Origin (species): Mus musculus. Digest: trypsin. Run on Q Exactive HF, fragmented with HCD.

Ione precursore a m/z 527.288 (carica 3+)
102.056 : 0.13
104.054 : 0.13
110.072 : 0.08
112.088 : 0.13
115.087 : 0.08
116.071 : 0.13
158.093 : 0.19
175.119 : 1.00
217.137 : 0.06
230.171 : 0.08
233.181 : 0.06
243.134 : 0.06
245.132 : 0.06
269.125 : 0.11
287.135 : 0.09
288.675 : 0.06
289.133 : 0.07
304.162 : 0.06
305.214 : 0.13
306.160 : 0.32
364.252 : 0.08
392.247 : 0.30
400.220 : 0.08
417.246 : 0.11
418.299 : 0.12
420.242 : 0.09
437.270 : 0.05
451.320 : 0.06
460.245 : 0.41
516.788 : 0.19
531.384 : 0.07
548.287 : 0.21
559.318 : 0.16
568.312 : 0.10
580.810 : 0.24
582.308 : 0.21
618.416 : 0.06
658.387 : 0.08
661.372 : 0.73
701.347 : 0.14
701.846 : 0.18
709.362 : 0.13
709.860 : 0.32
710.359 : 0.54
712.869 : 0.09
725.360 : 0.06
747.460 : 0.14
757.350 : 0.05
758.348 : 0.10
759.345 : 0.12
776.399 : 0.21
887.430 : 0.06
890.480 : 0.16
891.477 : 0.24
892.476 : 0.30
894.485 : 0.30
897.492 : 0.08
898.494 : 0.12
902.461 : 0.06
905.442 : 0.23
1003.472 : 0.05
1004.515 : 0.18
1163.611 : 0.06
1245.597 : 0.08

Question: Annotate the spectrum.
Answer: immonium E = 102.056 | immonium M = 104.054 | immonium R-17 = 112.088 | y1-17 = 158.093 | y1 = 175.119 | internal LM-28 = 217.137 | internal LE = 243.134 | internal LM = 245.132 | y2-17 = 287.135 | b2^2 = 288.675 | y2 = 304.162 | intact tag = 305.214 | a1 = 392.247 | y3-17 = 400.220 | y3 = 417.246 | b1 = 420.242 | b5^2 = 460.245 | b6^2 = 516.788 | y4 = 548.287 | b2-17 = 559.318 | y9^2 = 580.810 | b7^2 = 582.308 | b3-17 = 658.387 | y5 = 661.372 | y6 = 776.399 | y7-18 = 887.430 | b5-17 = 902.461 | y7 = 905.442 | y8 = 1004.515 | b7 = 1163.611

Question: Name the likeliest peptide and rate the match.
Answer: [TMTpro]-DRVEDLMLER
Certainty: high

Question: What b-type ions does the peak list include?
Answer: b1, b2, b5, b6 and b7.

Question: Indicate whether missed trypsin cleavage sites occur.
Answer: Cleavage was missed after R2, for a total of 1.

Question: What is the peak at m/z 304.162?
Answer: It is y2 at m/z 304.162: the last 2 residues (ER), charge 1+.

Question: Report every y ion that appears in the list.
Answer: y1, y2, y3, y4, y5, y6, y7, y8 and y9.